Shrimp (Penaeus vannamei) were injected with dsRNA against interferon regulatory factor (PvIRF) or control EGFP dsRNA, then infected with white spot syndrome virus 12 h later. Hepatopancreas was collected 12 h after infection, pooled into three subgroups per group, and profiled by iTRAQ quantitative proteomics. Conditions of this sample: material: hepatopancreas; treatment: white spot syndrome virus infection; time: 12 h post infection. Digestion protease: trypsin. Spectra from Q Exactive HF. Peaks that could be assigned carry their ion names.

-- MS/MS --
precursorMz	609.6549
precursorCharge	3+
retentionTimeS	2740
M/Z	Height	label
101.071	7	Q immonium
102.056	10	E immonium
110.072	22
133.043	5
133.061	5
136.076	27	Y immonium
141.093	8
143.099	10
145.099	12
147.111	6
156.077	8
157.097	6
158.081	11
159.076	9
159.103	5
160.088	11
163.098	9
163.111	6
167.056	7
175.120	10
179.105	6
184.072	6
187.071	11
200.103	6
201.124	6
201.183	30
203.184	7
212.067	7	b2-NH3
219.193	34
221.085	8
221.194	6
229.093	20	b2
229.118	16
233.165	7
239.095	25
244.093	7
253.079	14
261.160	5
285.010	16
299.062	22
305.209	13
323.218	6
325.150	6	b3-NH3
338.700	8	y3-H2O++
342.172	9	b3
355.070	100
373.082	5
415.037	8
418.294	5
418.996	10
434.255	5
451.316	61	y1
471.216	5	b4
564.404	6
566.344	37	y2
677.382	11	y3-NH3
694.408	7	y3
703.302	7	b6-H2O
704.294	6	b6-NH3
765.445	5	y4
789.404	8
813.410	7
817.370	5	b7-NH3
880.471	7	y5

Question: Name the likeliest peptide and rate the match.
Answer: NNLESYILDAQDK(itraq8)
Est. probability: 0.99
Not ruled out: n/a

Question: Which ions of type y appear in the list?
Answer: y1, y2, y3, y4 and y5.

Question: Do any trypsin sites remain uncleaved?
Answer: None present.

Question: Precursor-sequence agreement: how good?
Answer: m/z calculated: 609.6528. Resulting error: +3.5 ppm.